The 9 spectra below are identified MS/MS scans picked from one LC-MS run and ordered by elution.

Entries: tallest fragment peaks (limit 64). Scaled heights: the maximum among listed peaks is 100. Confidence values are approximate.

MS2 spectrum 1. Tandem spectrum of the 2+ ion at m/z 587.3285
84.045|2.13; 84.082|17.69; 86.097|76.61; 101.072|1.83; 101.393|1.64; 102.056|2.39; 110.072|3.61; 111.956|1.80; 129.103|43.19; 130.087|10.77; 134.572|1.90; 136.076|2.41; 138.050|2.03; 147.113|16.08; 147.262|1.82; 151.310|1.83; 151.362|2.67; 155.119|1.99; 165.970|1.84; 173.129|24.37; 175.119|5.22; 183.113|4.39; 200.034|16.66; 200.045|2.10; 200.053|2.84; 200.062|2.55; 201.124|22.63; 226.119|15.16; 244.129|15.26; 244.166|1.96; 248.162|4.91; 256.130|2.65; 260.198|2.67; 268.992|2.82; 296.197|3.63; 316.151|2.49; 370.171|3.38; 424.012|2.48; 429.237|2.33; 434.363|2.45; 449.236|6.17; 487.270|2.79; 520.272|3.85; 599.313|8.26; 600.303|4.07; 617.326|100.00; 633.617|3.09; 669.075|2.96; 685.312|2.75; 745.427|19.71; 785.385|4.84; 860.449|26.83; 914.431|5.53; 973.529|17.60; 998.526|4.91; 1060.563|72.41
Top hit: ISLDKPASNTK
Conf.: 99%
Alternatives: none in contention
Modifications: none | Cleavages seen: 9 of 10 | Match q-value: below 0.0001 | From protein: Spermidine/putrescine import ATP-binding protein PotA (potA, A0AAF1DBD2) | Protein positions: 295-305 | Residues whose order the peaks leave open: S8-N9
Fragment assignments: imm K-NH3 84.082 | imm L/I 86.097 | y1-H2O 129.103 | y1-NH3 130.087 | y1 147.113 | a2 173.129 | b2-H2O 183.113 | b2 201.124 | internal-DK 244.129 | y2 248.162 | internal-PAS 256.130 | b3-H2O 296.197 | internal-SLD 316.151 | internal-PASN 370.171 | b4 429.237 | y4 449.236 | y9++ 487.270 | y5 520.272 | y6-H2O 599.313 | y6-NH3 600.303 | y6 617.326 | y7 745.427 | y8 860.449 | y9 973.529 | y10 1060.563

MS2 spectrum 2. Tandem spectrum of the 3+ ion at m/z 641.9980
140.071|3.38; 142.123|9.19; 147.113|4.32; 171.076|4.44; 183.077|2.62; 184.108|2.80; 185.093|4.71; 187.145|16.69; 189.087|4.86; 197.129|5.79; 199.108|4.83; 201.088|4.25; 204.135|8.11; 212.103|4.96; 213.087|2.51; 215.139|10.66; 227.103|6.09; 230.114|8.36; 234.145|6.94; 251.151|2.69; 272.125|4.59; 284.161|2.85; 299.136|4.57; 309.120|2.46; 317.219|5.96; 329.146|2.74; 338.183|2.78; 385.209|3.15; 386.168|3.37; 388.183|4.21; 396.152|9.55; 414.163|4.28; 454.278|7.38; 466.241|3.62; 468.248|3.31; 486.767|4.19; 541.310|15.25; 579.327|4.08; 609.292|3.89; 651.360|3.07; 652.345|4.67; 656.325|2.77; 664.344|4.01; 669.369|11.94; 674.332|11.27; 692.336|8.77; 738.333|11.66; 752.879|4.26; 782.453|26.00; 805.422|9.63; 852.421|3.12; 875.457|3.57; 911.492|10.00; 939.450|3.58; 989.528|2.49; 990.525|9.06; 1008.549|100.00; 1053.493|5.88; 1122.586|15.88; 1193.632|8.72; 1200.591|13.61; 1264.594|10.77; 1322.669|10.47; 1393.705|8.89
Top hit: ITSTQAEANPELQSHIGK
Conf.: 99%
Alternatives: none in contention
Modifications: none | Cleavages seen: 14 of 17 | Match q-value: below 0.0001 | From protein: tRNA uridine 5-carboxymethylaminomethyl modification enzyme MnmG (mnmG, A0A0B7H0N6) | Protein positions: 500-517 | Residues whose order the peaks leave open: I1-T2, S3-Q5
Fragment assignments: y1 147.113 | internal-TS-H2O 171.076 | internal-AE-H2O 183.077 | internal-NP-CO 184.108 | a2 187.145 | internal-TS 189.087 | b2-H2O 197.129 | internal-PE-CO 199.108 | internal-AE 201.088 | y2 204.135 | internal-NP 212.103 | b2 215.139 | internal-PE 227.103 | internal-TQ 230.114 | internal-HI 251.151 | internal-AEA 272.125 | b3-H2O 284.161 | y3 317.219 | internal-QAE 329.146 | internal-SHI 338.183 | b4-H2O 385.209 | internal-AEAN 386.168 | internal-STQA 388.183 | y4 454.278 | internal-LQSH 466.241 | internal-PELQ 468.248 | y5 541.310 | y6-H2O 651.360 | y6-NH3 652.345 | y6 669.369 | internal-PELQSH 692.336 | y14-NH3++ 752.879 | y7 782.453 | b16-NH3++ 852.421 | y8 911.492 | y9 1008.549 | y10 1122.586 | y11 1193.632 | y12 1322.669 | y13 1393.705

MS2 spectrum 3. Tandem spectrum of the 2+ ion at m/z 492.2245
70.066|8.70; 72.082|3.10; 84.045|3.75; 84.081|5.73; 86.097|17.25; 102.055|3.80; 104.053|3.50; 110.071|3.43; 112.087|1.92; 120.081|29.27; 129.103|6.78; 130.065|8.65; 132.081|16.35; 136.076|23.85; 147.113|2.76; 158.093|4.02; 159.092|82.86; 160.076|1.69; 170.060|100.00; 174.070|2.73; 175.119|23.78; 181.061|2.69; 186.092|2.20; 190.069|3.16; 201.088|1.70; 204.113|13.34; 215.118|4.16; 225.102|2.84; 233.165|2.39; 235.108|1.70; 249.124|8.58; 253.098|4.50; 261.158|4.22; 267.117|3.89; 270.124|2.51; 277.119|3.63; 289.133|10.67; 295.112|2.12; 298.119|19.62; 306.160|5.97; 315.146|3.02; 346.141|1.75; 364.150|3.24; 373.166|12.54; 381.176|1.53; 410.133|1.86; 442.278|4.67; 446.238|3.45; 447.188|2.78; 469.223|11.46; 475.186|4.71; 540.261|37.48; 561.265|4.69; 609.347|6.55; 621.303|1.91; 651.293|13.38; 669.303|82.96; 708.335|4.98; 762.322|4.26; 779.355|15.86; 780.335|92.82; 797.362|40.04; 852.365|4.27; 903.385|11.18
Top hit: WQEAYMR
Conf.: 99%
Alternatives: none in contention
Modifications: none | Cleavages seen: 6 of 6 | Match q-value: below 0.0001 | From protein: Uncharacterized protein (TPHV1_510029, A0A0B7GZA2) | Protein positions: 89-95 | Residues whose order the peaks leave open: none
Fragment assignments: imm E-H2O 84.045 | imm E 102.055 | imm M 104.053 | imm R-NH3 112.087 | imm Y 136.076 | y1-NH3 158.093 | imm W 159.092 | y1 175.119 | internal-EA 201.088 | internal-AY 235.108 | internal-YM-CO 267.117 | y2-NH3 289.133 | internal-YM 295.112 | b2-NH3 298.119 | y2 306.160 | b2 315.146 | internal-EAY-H2O 346.141 | internal-EAY 364.150 | y3 469.223 | y4 540.261 | y5-H2O 651.293 | y5 669.303 | y6-H2O 779.355 | y6-NH3 780.335 | y6 797.362

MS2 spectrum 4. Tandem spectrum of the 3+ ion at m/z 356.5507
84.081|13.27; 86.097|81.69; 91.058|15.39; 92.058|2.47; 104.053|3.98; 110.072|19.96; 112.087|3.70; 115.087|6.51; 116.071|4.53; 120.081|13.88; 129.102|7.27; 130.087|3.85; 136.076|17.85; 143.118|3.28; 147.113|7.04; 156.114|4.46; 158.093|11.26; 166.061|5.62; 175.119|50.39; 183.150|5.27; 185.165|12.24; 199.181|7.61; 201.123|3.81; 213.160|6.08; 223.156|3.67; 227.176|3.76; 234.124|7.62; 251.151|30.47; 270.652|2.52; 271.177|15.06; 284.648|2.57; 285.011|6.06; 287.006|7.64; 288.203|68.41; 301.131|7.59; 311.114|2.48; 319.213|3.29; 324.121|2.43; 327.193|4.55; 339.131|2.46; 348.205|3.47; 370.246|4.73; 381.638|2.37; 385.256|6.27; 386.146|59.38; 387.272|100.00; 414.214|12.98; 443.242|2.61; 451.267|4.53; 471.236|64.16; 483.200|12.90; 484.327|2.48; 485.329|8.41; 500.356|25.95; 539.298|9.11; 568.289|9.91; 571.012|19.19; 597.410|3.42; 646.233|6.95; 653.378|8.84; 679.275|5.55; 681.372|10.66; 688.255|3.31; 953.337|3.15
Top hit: LHYGPLVLR
Conf.: 99%
Alternatives: none in contention
Modifications: none | Cleavages seen: 7 of 8 | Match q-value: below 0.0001 | Residues whose order the peaks leave open: L1-H2
Fragment assignments: imm L/I 86.097 | imm H 110.072 | imm R-NH3 112.087 | imm Y 136.076 | y1-NH3 158.093 | y1 175.119 | internal-LV-CO 185.165 | internal-LV 213.160 | a2 223.156 | b2 251.151 | y2-NH3 271.177 | b5++ 284.648 | y2 288.203 | internal-HY 301.131 | y3-NH3 370.246 | y3 387.272 | b3 414.214 | a4 443.242 | b4 471.236 | y4 500.356 | b5 568.289 | y5 597.410 | a6 653.378 | b6 681.372

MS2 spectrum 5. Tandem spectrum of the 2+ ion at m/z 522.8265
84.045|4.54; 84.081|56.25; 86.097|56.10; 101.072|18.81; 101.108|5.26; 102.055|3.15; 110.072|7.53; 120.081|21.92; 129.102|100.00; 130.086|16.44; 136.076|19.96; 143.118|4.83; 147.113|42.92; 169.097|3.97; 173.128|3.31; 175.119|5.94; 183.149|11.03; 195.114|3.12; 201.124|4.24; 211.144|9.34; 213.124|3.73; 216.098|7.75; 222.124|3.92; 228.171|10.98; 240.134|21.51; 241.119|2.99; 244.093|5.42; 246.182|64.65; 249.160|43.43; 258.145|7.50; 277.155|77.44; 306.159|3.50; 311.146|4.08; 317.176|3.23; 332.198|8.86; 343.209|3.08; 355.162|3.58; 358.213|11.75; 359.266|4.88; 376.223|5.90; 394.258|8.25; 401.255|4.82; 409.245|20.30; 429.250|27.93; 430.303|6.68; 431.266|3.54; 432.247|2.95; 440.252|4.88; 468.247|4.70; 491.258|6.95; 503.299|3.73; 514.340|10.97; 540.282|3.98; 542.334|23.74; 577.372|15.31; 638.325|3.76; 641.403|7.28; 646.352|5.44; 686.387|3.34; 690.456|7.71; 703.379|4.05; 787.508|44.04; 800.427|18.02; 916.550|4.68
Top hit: KEPLFALVK
Conf.: 99%
Alternatives: none in contention
Modifications: none | Cleavages seen: 8 of 8 | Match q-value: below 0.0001 | Residues whose order the peaks leave open: none
Fragment assignments: imm E-H2O 84.045 | imm K-NH3 84.081 | imm L/I 86.097 | a1 101.108 | imm E 102.055 | imm F 120.081 | y1-H2O 129.102 | y1-NH3 130.086 | y1 147.113 | y2-H2O 228.171 | b2-H2O 240.134 | b2-NH3 241.119 | y2 246.182 | b2 258.145 | internal-LFA 332.198 | internal-PLF 358.213 | y3 359.266 | y7++ 394.258 | internal-PLFA 429.250 | y4 430.303 | internal-FALV 431.266 | internal-PLFAL 542.334 | y5 577.372 | internal-PLFALV 641.403 | b6 686.387 | y6 690.456 | y7 787.508 | y8 916.550

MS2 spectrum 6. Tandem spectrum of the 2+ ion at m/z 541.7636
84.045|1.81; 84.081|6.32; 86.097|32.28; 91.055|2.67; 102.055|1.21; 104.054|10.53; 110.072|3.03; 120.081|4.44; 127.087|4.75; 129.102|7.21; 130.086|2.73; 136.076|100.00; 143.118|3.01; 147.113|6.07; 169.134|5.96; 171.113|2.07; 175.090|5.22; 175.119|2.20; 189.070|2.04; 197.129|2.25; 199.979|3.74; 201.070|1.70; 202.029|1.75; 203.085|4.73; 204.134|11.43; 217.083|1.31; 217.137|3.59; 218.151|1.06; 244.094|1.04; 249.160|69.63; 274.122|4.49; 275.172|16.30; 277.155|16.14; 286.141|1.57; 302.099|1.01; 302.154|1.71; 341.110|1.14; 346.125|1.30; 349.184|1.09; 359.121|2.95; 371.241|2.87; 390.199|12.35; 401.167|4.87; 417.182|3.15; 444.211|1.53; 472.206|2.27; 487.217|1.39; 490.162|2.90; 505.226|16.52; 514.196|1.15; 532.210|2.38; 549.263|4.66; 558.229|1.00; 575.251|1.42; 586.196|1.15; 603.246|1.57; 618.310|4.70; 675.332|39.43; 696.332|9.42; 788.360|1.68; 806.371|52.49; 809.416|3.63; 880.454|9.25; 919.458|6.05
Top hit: YLMGIDDAGK
Conf.: 99%
Alternatives: none in contention
Modifications: none | Cleavages seen: 9 of 9 | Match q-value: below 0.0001 | Residues whose order the peaks leave open: none
Fragment assignments: imm K-NH3 84.081 | imm L/I 86.097 | imm M 104.054 | y1-H2O 129.102 | y1-NH3 130.086 | imm Y 136.076 | internal-GI-CO 143.118 | y1 147.113 | internal-GI 171.113 | internal-MG 189.070 | y2 204.134 | internal-DAG 244.094 | a2 249.160 | y3 275.172 | b2 277.155 | internal-GID 286.141 | internal-DDA 302.099 | internal-LMG 302.154 | internal-DDAG 359.121 | y4 390.199 | internal-GIDD 401.167 | internal-MGID 417.182 | y5-H2O 487.217 | y5 505.226 | y6 618.310 | y7 675.332 | y8-H2O 788.360 | y8 806.371 | y9 919.458

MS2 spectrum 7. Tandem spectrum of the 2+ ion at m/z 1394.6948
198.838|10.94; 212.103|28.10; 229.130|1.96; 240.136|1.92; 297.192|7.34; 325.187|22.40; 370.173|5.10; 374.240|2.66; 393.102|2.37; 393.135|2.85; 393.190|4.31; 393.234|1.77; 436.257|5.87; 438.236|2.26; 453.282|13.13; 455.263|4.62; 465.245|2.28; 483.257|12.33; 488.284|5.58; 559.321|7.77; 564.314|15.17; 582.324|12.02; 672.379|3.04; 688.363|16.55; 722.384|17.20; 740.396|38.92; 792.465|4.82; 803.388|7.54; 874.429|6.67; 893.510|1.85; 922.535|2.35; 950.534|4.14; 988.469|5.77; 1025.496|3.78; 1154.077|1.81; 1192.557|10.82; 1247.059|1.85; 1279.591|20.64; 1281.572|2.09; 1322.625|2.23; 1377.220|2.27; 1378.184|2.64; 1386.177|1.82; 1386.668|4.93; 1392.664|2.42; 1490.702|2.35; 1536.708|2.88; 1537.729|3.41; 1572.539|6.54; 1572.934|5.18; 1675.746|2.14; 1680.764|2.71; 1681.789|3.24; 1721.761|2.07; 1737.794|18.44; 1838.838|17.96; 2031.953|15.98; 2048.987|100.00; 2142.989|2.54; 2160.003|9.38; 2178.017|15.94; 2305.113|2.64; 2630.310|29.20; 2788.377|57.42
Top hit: SAPNIKEPITGGSGSISGFNADEANNLK
Conf.: 99%
Alternatives: none in contention
Modifications: none | Cleavages seen: 19 of 27 | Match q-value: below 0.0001 | From protein: Protein translocase subunit SecD (secD, A0A0B7H0V4) | Protein positions: 356-383 | Residues whose order the peaks leave open: S1-A2, P3-N4, P8-I9, G12-S13, G14-S15, G18-F19, N26-K28
Fragment assignments: internal-PN 212.103 | internal-PNI 325.187 | b4 370.173 | y3 374.240 | internal-PNIK 453.282 | a5 455.263 | b5-H2O 465.245 | b5 483.257 | y4 488.284 | y5 559.321 | internal-PNIKE 582.324 | y6 688.363 | b7-H2O 722.384 | b7 740.396 | y7 803.388 | y8 874.429 | a9 922.535 | b9 950.534 | y9 988.469 | y11 1192.557 | y12 1279.591 | precursor-NH3++ 1386.177 | precursor-NH3++ M+1 1386.668 | y13 1392.664 | y15 1536.708 | y17 1680.764 | y18 1737.794 | y19 1838.838 | y21-NH3 2031.953 | y21 2048.987 | y22-H2O 2160.003 | y22 2178.017 | y26 2630.310 | precursor 2788.377

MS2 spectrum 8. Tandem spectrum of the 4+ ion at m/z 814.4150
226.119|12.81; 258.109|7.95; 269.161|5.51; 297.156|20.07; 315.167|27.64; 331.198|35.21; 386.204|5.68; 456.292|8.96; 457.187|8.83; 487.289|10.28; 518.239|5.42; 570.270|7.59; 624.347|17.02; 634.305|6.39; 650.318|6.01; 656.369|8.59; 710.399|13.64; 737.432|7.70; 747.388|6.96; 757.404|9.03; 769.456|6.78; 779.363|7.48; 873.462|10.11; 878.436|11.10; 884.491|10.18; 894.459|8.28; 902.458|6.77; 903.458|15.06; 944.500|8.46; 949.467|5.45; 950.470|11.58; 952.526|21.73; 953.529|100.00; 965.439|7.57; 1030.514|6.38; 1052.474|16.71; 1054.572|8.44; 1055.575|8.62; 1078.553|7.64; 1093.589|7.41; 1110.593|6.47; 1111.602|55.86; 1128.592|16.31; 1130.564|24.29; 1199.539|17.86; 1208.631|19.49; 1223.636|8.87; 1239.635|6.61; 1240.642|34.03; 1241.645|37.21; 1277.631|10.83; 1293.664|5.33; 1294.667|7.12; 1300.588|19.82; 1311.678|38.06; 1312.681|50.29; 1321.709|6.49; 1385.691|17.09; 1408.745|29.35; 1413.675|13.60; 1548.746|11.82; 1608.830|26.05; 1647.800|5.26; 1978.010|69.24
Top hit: IGGKPAWYAEGFPGAAC(+57.02)ISINEEVIHGVPSK
Conf.: 90%
Alternatives: none in contention
Modifications: carbamidomethylation on C17 | Cleavages seen: 12 of 30 | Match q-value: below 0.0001 | From protein: Methionine aminopeptidase (map, A0A0B7GVS1) | Protein positions: 51-81 | Residues whose order the peaks leave open: I1-W7, E10-G11, P13-I18, N21-V24, G27-V28, P29-K31
Fragment assignments: internal-PGA 226.119 | internal-AEG 258.109 | internal-PGAA 297.156 | internal-SIN 315.167 | y3 331.198 | internal-PGAAC(+57.02) 457.187 | y5 487.289 | internal-PAWY 518.239 | internal-PGAAC(+57.02)I 570.270 | y6 624.347 | b7 710.399 | y7 737.432 | b8 873.462 | y17-H2O++ 903.458 | b9 944.500 | b11 1130.564 | y11 1208.631 | b12 1277.631 | y12 1321.709 | y13 1408.745 | y19 1978.010
Likely also present: SQLTFSWEAMETAK, charge 2, m/z 814.89; its peaks: y6 650.318 | y7 779.363 | y8 965.439 | y9 1052.474 | y10 1199.539 | y11 1300.588 | y12 1413.675

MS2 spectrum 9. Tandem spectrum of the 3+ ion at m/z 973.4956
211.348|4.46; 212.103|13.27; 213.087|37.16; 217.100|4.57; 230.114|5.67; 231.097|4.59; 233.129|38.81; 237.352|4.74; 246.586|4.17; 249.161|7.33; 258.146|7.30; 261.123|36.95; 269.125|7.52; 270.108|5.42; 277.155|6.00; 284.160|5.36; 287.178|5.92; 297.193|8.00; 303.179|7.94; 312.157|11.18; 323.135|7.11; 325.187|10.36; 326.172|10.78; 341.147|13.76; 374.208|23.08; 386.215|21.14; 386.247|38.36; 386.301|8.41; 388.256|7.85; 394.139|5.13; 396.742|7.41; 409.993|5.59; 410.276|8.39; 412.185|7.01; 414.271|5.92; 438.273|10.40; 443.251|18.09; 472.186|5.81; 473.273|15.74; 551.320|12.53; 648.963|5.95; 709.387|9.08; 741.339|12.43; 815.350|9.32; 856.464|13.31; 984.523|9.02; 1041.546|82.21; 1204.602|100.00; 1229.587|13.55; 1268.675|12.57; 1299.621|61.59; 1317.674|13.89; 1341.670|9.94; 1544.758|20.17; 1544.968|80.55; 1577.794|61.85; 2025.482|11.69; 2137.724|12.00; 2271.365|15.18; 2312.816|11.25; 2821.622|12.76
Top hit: EAASAPDVYPGGLLPYLYGGAFSAYLQK
Conf.: 90%
Alternatives: none in contention
Modifications: none | Cleavages seen: 10 of 27 | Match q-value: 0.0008 | From protein: Uncharacterized protein (FUT82_15435, A0A0B7GUU1) | Protein positions: 178-205 | Residues whose order the peaks leave open: E1-V8, Y9-L14, P15-Y16, G20-A21, S23-A24, L26-K28
Fragment assignments: internal-PGG 212.103 | internal-AAS 230.114 | y2-NH3 258.146 | internal-PDV 312.157 | internal-PGGL 325.187 | b4-H2O 341.147 | internal-LPY 374.208 | y3 388.256 | b5-H2O 412.185 | internal-PGGLL 438.273 | y4 551.320 | y6 709.387 | b8 741.339 | y7 856.464 | y9 984.523 | y10 1041.546 | y11 1204.602 | y12 1317.674 | b14 1341.670 | y14 1577.794

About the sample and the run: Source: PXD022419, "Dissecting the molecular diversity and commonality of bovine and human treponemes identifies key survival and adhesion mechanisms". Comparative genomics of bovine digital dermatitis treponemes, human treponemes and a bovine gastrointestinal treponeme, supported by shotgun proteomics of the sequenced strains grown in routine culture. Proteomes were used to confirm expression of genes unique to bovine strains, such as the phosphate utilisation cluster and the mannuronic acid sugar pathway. Recorded for this sample: organism: Treponema phagedenis; material: cell pellet. Peptides were generated by digestion with trypsin. Data were collected on Q Exactive.